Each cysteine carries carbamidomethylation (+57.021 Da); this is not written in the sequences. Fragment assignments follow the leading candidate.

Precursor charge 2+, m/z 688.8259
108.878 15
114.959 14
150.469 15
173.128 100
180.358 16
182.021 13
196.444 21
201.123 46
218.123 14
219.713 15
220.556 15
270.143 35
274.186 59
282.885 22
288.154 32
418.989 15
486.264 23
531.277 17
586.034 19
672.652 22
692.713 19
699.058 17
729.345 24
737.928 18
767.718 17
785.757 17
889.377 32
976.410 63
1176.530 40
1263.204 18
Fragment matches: 173.128 (a2), 976.410 (y8), 274.186 (y2), 201.123 (b2), 1176.530 (y10), 270.143 (b3-H2O), 889.377 (y7), 288.154 (b3), 729.345 (y6), 486.264 (y4)
Peptide: SLSISCENPDVR (0.99)
Modifications: only the fixed ones; Mass error: -2.1 ppm; Share of listed intensity explained: 57%; Cleavages seen: 7 of 11; From protein: Tripartite motif-containing protein 16-like (LOC115589545, A0A671UQ04); Species: Sparus aurata; Precursor neutral mass: 1375.637 Da

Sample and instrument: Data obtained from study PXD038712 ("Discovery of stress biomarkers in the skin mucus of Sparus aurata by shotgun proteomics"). Species: Sparus aurata. Recorded for this sample: material: skin mucus; treatment: hypoxia. Digestion enzyme: trypsin. The mass spectrometer used for acquisition was Q Exactive.